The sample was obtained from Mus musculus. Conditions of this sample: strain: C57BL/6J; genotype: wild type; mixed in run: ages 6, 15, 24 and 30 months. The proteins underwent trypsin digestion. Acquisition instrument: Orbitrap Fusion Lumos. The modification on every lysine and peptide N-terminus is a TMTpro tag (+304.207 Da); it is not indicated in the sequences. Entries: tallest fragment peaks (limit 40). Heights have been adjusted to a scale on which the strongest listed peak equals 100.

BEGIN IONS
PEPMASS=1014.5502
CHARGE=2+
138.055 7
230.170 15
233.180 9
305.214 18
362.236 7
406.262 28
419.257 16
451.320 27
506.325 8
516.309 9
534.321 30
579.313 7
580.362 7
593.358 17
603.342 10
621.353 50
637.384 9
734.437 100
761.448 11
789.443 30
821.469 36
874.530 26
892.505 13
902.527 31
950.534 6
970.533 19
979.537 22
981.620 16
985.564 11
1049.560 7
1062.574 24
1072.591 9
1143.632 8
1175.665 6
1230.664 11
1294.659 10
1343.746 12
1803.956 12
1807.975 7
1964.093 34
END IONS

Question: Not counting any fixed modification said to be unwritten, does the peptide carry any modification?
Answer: Yes, report oxidation on M7.

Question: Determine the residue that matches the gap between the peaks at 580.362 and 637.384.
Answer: The residue matching the gap of 57.022 is glycine (G), residue mass 57.021.

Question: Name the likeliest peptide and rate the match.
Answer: TQSPAIM[Oxidation]SASPGEK - 90%; TQSPALM[Oxidation]SASPGEK - 10%
The I/L forms fit the peaks equally well.

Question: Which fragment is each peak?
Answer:
y1	451.320
y2	580.362
y3	637.384
y4	734.437
y5	821.469
y6	892.505
y7	979.537
b1	406.262
b2	534.321
b3	621.353
b5	789.443
b6	902.527
b7	1049.560
b10	1294.659
y8-64	1062.574
y9-64	1175.665
y11-64	1343.746
b2-18	516.309
b3-18	603.342
b7-64	985.564
b8-64	1072.591
b9-64	1143.632
b10-64	1230.664
a2	506.325
a3	593.358
a5	761.448
a6	874.530
intact tag	305.214

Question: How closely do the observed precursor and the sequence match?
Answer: Calculated m/z: 1014.5500; error: +0.2 ppm.

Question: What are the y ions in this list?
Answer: y1, y2, y3, y4, y5, y6 and y7.

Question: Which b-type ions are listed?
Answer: b1, b2, b3, b5, b6, b7 and b10.